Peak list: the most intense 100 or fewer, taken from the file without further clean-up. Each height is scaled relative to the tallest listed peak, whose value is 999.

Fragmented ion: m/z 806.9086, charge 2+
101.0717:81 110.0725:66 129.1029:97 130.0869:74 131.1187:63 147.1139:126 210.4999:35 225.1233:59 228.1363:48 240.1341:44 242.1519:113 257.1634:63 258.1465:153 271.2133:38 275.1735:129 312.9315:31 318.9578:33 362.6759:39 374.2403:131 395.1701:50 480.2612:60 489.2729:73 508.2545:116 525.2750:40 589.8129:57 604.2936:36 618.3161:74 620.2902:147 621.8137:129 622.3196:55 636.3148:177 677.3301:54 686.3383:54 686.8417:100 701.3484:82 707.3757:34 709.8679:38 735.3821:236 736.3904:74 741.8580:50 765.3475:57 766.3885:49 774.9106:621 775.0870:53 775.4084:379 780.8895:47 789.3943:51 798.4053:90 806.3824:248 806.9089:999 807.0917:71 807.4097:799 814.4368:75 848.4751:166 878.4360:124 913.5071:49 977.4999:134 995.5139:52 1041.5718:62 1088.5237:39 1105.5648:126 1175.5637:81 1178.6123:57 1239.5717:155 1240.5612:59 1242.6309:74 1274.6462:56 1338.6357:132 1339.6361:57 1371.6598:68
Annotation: y1 at 147.1139, y2 at 275.1735, y3 at 374.2403, y4 at 489.2729, y5 at 618.3161, y6 at 765.3475, y7 at 878.4360, y8 at 977.4999, y9 at 1105.5648, y10 at 1242.6309, y10++ at 621.8137, y11 at 1371.6598, y11++ at 686.3383, b2 at 242.1519, b4 at 508.2545, b5 at 636.3148, b6 at 735.3821, b7 at 848.4751, b8 at 995.5139, b10 at 1239.5717, b10++ at 620.2902, b11 at 1338.6357, y1-H2O at 129.1029, y1-NH3 at 130.0869, y2-H2O at 257.1634, y2-NH3 at 258.1465, y6-CH4SO at 701.3484, y7-CH4SO at 814.4368, y8-CH4SO at 913.5071, y9-CH4SO at 1041.5718, y9-NH3 at 1088.5237, y10-CH4SO++ at 589.8129, y11-H2O++ at 677.3301, y12-NH3++ at 741.8580, b2-NH3 at 225.1233, b11-CH4SO at 1274.6462, a4 at 480.2612, parent-CH4SO++ at 774.9106, parent-NH3++ at 798.4053, parent++ at 806.9089, internal QV at 228.1363, internal QEH at 395.1701, imm Q at 101.0717, imm H at 110.0725, y10++ iso1 at 622.3196, b6 iso1 at 736.3904, parent-CH4SO++ iso1 at 775.4084, parent++ iso1 at 807.4097, b11 iso1 at 1339.6361
Peptide: LQEHQVLM(+15.99)EDVQK - near certain
PTMs: oxidation on M8 | Chemical formula: C68H113N19O24S | Calculated mass: 1611.7927 Da | Precursor error: +6.2 ppm | Share of listed intensity explained: 85% | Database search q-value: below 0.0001 | From protein: 2Fe-2S ferredoxin-type iron-sulfur binding domain protein (DEACI_1302, A0A8S0WPD4) | Position in protein: 95-107 | Organism: Acididesulfobacillus acetoxydans | Observed mass: 1611.803 Da

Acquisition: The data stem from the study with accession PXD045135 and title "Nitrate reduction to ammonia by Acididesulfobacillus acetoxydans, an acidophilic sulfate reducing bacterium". The sample was obtained from Acididesulfobacillus acetoxydans. Recorded for this sample: strain: DSM 29876; material: cells; medium: anoxic basal medium with glycerol and yeast extract; time: mid-exponential phase; treatment: nitrate as electron acceptor (20 mM nitrate). Protein cleavage by trypsin. Spectra were acquired by HCD fragmentation; the instrument was Orbitrap Exploris 480.